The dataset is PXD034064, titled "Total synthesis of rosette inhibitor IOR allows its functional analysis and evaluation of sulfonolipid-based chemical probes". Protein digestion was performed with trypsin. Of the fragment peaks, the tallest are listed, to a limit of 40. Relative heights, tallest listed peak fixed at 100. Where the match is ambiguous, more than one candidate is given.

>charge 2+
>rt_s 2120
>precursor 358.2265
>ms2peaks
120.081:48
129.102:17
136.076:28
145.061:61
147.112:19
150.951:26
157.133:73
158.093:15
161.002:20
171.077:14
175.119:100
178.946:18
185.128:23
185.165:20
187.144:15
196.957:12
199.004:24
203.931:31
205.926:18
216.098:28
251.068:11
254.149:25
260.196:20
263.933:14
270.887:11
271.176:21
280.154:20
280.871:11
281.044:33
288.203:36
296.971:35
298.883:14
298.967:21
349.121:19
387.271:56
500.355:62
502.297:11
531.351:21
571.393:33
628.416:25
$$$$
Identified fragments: 175.119 y1 +R, 288.203 y2 +L, 387.271 y3 +V, 500.355 y4 +L, 571.393 y5 +A, 628.416 y6 +G, 145.061 b2 +SG, 216.098 b3 +A, 158.093 y1-NH3, 271.176 y2-NH3
Peptide: SGALVLR 0.99
Theoretical neutral mass: 714.4388 Da
Backbone bonds with an ion: 6 of 6
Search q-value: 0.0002
Protein: Highwire (PTSG_02092, F2U2L8)
Protein positions: 583-589
Measured neutral mass: 714.438 Da